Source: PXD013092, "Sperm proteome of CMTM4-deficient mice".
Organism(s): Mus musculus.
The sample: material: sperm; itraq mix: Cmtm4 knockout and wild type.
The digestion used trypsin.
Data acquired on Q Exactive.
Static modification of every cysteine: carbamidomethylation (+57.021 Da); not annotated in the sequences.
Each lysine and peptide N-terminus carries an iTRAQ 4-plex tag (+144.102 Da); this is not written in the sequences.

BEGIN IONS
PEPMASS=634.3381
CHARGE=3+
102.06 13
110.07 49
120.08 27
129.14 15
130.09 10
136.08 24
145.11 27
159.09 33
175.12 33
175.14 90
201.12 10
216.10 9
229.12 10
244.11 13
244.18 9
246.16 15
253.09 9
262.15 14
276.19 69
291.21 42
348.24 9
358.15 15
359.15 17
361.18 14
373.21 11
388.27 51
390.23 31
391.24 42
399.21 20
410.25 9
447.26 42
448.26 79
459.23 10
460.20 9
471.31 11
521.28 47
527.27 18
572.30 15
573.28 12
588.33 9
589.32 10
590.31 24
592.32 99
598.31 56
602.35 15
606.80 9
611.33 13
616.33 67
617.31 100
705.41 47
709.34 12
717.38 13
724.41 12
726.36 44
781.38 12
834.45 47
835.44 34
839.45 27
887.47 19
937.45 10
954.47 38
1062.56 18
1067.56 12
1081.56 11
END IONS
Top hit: TFQALEIDLQAQHSR
Reliability: confident
Other candidates: -
Mods: only the fixed ones; Monoisotopic mass: 1899.9925 Da; Error: +0.0 ppm; Bonds covered: 13 of 14; Species: Mus musculus
Assigned peaks: b4 = 592.32 | y5 = 598.31 | H immonium = 110.07 | b3 = 521.28 | b5 = 705.41 | b6 = 834.45 | y6 = 726.36 | y8 = 954.47 | y1 = 175.12 | F immonium = 120.08 | y7 = 839.45 | intact tag = 145.11 | y3 = 399.21 | y4 = 527.27 | b8 = 1062.56 | b1 = 246.16 | y2 = 262.15 | E immonium = 102.06 | y6-NH3 = 709.34 | y9 = 1067.56 | y8-NH3 = 937.45